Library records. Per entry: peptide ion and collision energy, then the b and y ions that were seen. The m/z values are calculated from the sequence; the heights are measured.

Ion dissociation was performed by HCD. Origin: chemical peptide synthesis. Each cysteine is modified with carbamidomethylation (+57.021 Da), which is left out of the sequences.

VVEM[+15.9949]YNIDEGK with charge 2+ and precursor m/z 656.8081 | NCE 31
1. 1114.472 = 100 [y9]
2. 838.394 = 99 [y7]
3. 199.144 = 82 [b2]
4. 448.204 = 70 [y4]
5. 675.331 = 61 [y6]
6. 985.430 = 52 [y8]
7. 204.134 = 41 [y2]
8. 561.288 = 36 [y5]
9. 333.177 = 33 [y3]
10. 328.187 = 22 [b3]
11. 1213.541 = 12 [y10]
12. 607.274 = 12 [y10++]
13. 493.218 = 11 [y8++]
14. 557.740 = 11 [y9++]
15. 475.222 = 11 [b4]
16. 147.113 = 7 [y1]
17. 419.701 = 5 [y7++]
18. 752.328 = 4 [b6]
19. 865.412 = 2 [b7]
20. 638.285 = 1 [b5]

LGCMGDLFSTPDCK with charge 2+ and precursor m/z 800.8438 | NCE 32
1. 519.223 = 100 [y4]
2. 331.143 = 47 [b3]
3. 307.143 = 39 [y2]
4. 1139.504 = 35 [y10]
5. 707.303 = 32 [y6]
6. 854.371 = 31 [y7]
7. 620.271 = 19 [y5]
8. 967.455 = 17 [y8]
9. 1270.544 = 15 [y11]
10. 1082.464 = 9 [b10]
11. 1082.482 = 9 [y9]
12. 634.232 = 8 [b6]
13. 422.170 = 7 [y3]
14. 171.113 = 4 [b2]
15. 147.113 = 4 [y1]
16. 747.316 = 3 [b7]
17. 1487.596 = 3 [y13]
18. 894.385 = 2 [b8]
19. 462.184 = 2 [b4]
20. 715.791 = 1 [y12++]
21. 1430.575 = 1 [y12]

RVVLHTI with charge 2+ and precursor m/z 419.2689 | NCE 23
1. 353.722 = 100 [b6++]
2. 303.198 = 64 [b5++]
3. 605.388 = 50 [b5]
4. 233.150 = 40 [y2]
5. 468.329 = 34 [b4]
6. 370.208 = 5 [y3]
7. 355.245 = 4 [b3]
8. 132.102 = 2 [y1]
9. 706.436 = 2 [b6]
10. 483.293 = 1 [y4]
11. 681.429 = 1 [y6]
12. 582.361 = 1 [y5]
13. 256.177 = 1 [b2]

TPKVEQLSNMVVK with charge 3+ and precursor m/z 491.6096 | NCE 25
1. 677.365 = 100 [y6]
2. 683.372 = 53 [b6]
3. 790.449 = 29 [y7]
4. 590.333 = 27 [y5]
5. 342.190 = 24 [b6++]
6. 686.387 = 19 [y12++]
7. 147.113 = 11 [y1]
8. 398.732 = 10 [b7++]
9. 476.290 = 9 [y4]
10. 796.456 = 8 [b7]
11. 246.181 = 8 [y2]
12. 555.314 = 8 [b5]
13. 395.728 = 7 [y7++]
14. 442.248 = 6 [b8++]
15. 339.186 = 5 [y6++]
16. 345.250 = 5 [y3]
17. 637.860 = 4 [y11++]
18. 614.324 = 3 [b11++]
19. 199.108 = 3 [b2]
20. 564.790 = 3 [b10++]
21. 997.531 = 1 [b9]
22. 173.128 = 1 [y3++]
23. 499.269 = 1 [b9++]
24. 278.160 = 1 [b5++]

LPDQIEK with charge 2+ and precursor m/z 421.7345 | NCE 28
1. 365.193 = 100 [y6++]
2. 729.378 = 60 [y6]
3. 632.325 = 16 [y5]
4. 147.113 = 11 [y1]
5. 211.144 = 5 [b2]
6. 517.298 = 5 [y4]
7. 454.230 = 4 [b4]
8. 567.314 = 3 [b5]
9. 276.155 = 2 [y2]
10. 696.356 = 2 [b6]
11. 389.239 = 1 [y3]

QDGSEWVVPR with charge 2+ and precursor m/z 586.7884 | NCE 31
1. 656.388 = 100 [y5]
2. 272.172 = 98 [y2]
3. 371.240 = 72 [y3]
4. 470.309 = 69 [y4]
5. 929.484 = 56 [y8]
6. 785.430 = 31 [y6]
7. 1044.511 = 28 [y9]
8. 175.119 = 21 [y1]
9. 244.093 = 15 [b2]
10. 872.462 = 13 [y7]
11. 301.114 = 5 [b3]
12. 802.337 = 2 [b7]
13. 388.146 = 2 [b4]
14. 517.189 = 1 [b5]